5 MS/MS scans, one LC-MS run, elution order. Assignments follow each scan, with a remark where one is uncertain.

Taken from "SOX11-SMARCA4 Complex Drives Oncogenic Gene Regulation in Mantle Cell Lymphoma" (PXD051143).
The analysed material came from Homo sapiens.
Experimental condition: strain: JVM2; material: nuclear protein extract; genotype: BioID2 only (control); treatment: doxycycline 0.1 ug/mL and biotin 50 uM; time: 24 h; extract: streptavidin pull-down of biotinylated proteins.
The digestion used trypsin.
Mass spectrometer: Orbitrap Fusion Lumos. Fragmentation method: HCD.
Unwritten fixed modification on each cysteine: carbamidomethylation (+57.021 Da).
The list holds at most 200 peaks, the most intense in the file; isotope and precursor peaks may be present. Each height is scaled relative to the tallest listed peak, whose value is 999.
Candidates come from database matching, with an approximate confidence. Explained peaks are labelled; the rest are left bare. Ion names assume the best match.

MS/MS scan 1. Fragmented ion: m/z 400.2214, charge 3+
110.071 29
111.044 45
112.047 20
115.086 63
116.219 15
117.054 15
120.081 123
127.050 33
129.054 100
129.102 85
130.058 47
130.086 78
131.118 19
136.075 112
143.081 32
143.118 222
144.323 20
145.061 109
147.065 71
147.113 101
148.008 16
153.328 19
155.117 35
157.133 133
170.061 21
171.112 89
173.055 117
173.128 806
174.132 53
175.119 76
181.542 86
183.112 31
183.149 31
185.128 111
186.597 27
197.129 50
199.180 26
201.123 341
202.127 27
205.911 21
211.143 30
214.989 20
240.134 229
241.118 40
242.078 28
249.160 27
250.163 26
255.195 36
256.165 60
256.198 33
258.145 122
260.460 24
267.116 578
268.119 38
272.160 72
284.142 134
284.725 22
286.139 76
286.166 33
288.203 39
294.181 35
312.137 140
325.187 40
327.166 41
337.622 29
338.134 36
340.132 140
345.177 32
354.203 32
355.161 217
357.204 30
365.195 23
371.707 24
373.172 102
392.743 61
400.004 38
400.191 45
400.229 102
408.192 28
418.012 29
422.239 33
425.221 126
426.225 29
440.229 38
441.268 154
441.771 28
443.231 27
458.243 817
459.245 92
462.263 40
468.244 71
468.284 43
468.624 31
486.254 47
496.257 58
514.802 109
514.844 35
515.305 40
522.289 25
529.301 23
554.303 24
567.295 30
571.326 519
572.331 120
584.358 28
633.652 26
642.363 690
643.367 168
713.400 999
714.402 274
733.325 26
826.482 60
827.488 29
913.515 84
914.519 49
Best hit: none found

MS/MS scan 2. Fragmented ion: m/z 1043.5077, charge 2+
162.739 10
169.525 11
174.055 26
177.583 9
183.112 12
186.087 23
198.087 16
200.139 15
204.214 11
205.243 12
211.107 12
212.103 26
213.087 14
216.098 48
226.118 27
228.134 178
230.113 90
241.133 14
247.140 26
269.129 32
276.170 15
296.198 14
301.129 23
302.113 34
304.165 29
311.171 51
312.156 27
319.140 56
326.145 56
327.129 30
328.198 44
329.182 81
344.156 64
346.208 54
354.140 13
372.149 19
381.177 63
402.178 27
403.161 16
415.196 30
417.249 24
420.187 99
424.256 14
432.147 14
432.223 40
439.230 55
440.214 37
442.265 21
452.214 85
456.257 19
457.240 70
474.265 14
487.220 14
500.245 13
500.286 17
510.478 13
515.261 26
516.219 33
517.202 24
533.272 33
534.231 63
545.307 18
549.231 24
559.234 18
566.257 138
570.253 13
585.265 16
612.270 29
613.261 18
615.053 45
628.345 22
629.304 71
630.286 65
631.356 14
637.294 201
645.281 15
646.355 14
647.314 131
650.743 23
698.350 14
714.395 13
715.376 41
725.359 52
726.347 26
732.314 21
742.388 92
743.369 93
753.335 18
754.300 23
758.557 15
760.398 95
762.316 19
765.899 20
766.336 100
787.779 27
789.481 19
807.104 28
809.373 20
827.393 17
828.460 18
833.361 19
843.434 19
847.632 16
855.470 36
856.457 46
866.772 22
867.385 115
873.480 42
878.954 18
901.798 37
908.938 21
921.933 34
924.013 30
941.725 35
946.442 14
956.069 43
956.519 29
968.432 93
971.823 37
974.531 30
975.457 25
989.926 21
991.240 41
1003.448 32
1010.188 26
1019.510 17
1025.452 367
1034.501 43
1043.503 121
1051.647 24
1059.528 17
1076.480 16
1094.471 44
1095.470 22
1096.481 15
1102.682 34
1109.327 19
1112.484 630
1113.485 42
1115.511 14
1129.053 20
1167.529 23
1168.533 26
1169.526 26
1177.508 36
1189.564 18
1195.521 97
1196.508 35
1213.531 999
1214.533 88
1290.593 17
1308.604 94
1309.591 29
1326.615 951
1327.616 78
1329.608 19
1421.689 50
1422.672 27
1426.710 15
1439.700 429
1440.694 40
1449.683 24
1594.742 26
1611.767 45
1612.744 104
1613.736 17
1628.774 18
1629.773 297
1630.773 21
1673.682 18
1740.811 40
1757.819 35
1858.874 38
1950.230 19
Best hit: unidentified

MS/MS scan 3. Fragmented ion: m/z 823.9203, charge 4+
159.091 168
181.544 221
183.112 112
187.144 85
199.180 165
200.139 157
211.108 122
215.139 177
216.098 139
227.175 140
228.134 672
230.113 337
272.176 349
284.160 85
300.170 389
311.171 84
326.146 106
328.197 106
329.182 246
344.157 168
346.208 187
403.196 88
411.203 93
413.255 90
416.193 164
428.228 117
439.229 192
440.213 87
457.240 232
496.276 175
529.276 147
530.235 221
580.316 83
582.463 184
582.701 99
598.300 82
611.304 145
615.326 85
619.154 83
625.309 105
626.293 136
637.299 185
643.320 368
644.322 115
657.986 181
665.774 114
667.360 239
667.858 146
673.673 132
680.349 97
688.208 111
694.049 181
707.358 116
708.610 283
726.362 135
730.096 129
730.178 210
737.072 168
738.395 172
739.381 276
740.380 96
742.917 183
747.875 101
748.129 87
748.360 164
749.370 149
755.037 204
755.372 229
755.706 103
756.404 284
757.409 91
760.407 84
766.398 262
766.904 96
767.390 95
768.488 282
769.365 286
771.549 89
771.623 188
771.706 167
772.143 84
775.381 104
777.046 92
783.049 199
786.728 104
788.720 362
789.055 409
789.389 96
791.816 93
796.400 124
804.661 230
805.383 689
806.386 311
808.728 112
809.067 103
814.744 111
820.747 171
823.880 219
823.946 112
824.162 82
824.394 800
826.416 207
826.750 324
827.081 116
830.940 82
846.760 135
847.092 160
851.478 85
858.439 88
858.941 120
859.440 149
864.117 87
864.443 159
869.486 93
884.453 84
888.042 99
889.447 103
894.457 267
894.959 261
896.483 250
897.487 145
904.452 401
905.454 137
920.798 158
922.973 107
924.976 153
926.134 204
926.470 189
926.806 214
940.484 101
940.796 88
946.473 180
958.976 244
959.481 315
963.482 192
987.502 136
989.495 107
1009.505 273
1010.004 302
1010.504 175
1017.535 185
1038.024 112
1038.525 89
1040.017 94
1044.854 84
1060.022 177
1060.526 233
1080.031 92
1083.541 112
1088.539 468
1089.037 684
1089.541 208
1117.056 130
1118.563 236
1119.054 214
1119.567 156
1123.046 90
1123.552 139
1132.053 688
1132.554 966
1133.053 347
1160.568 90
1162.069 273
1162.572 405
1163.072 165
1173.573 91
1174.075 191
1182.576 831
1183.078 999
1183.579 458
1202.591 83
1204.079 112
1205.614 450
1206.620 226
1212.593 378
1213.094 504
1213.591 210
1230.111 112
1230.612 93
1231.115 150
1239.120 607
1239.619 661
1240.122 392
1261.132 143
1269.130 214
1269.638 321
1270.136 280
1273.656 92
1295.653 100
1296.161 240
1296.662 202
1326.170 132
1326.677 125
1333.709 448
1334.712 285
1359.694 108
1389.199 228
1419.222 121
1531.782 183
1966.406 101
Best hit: unknown

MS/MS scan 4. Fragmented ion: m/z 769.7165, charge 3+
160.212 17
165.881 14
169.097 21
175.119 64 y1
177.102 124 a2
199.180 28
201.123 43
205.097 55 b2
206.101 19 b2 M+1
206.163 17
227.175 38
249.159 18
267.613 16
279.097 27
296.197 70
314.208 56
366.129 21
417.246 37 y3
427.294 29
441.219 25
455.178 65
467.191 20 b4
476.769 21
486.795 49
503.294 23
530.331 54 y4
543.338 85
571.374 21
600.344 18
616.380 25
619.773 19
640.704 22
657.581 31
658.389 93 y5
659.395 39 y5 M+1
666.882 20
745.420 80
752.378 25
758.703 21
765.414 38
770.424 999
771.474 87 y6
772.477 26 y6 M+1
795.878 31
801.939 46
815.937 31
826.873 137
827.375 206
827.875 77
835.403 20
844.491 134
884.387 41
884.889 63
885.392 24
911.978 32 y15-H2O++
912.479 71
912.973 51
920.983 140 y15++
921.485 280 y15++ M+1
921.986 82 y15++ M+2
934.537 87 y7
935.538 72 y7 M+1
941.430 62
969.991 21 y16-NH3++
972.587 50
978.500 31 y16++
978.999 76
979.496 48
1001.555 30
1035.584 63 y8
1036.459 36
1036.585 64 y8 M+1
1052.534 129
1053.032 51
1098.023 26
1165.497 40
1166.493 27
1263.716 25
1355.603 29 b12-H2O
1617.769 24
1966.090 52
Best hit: GFFDPNTHENLTYLQLLER, probability 90%
Calculated monoisotopic mass: 2306.1331 Da

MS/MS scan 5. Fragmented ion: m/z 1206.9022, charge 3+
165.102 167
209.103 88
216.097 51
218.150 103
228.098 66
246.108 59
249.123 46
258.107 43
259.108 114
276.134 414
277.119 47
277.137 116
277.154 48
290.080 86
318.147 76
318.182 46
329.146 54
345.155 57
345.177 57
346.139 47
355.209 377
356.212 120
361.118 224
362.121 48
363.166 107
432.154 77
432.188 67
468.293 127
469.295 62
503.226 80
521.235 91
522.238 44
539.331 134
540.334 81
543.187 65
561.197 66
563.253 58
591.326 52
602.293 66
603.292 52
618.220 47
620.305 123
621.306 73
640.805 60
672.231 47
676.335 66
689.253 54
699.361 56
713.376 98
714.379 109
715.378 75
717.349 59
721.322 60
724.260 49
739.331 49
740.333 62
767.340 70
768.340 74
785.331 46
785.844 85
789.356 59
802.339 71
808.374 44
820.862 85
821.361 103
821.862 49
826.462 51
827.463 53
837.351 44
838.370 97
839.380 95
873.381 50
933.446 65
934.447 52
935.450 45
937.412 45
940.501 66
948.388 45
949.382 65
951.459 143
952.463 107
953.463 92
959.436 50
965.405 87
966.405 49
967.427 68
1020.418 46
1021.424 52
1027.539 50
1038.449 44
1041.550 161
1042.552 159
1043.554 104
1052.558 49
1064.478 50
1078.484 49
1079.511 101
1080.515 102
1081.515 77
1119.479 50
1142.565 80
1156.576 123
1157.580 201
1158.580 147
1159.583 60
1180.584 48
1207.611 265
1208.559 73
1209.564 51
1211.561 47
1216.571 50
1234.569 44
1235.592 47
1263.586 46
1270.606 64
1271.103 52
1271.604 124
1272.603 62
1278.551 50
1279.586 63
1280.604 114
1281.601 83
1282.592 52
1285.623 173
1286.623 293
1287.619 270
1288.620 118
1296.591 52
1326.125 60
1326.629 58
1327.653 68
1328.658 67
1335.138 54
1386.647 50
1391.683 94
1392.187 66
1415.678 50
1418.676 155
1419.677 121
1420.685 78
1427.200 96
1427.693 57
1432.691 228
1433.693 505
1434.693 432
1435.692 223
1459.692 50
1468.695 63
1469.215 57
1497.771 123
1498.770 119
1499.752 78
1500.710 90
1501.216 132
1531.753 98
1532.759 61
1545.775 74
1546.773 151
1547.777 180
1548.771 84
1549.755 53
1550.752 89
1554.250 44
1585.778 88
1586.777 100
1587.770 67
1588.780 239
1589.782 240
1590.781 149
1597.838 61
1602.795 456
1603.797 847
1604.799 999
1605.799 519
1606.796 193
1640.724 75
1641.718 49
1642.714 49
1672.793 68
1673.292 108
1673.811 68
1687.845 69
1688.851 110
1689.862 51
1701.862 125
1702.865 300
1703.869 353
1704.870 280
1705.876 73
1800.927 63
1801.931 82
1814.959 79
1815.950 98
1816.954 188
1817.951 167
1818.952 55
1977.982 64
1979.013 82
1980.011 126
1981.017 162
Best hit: no confident match